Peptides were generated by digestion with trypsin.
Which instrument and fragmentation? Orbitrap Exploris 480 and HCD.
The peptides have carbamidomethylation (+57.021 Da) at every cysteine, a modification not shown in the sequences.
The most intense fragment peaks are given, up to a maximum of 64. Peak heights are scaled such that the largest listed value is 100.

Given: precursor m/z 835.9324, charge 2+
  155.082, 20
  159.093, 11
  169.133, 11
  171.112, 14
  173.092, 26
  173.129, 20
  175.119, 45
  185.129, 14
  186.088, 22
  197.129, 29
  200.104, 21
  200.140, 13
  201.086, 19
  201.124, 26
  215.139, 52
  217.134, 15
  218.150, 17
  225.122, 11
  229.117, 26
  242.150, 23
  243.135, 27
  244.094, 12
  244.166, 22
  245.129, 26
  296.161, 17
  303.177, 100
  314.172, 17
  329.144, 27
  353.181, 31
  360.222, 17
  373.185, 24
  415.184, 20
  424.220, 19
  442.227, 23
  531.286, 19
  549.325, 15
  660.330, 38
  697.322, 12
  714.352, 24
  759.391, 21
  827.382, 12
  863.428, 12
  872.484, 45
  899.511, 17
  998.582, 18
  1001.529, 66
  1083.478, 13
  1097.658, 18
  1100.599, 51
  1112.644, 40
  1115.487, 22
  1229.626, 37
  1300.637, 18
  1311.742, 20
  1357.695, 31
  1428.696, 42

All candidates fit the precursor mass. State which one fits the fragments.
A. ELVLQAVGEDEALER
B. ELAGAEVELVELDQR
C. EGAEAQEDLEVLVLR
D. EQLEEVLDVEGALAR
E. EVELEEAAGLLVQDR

The answer is ELAGAEVELVELDQR, option B. b and y ions with a match: 2 for A, 13 for B, 1 for C, 1 for D and 2 for E.

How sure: 99%
Matched peaks:
* 173.092 = int AE-CO
* 175.119 = y1
* 185.129 = int LA
* 200.104 = int AGA
* 201.086 = int AE
* 201.124 = int EV-CO
* 215.139 = a2
* 225.122 = b2-H2O
* 229.117 = int EV
* 242.150 = int LAG
* 243.135 = b2
* 244.094 = int DQ
* 296.161 = b3-H2O
* 303.177 = y2
* 314.172 = b3
* 329.144 = int AGAE
* 353.181 = b4-H2O
* 424.220 = b5-H2O
* 442.227 = b5
* 531.286 = y4
* 660.330 = y5
* 759.391 = y6
* 872.484 = y7
* 1001.529 = y8
* 1100.599 = y9
* 1229.626 = y10
* 1357.695 = y12